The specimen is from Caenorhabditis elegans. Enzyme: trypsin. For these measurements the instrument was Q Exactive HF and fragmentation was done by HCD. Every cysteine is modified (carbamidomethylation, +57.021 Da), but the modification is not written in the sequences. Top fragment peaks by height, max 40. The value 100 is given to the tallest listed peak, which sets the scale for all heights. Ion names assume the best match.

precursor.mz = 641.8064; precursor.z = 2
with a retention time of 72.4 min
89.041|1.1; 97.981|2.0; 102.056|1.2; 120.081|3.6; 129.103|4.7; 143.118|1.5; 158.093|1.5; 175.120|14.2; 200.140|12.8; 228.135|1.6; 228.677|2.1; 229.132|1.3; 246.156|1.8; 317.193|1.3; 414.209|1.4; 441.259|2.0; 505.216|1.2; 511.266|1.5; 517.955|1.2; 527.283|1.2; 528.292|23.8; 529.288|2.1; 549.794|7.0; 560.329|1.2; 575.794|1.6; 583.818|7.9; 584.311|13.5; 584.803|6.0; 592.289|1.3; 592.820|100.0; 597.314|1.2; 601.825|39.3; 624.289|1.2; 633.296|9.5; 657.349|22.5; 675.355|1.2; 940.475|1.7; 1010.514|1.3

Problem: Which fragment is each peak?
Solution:
y1	175.120
y2	246.156
y3	317.193
y5	528.292
b2	228.135
b4	441.259
y1-NH3	158.093
y2-NH3	229.132
y4-NH3	414.209
y5-NH3	511.266
y6-H3PO4	597.314
b6-H3PO4	657.349
b10-H3PO4	1010.514
a2	200.140
precursor-H3PO4 2+	592.820
precursor-NH3 2+	633.296
imm(F)	120.081

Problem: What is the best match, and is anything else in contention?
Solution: NIGRFS[+79.9663]PNAAR 0.99

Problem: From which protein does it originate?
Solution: Oxidation resistance protein 1 (lmd-3, H2L003), residues 335 to 345.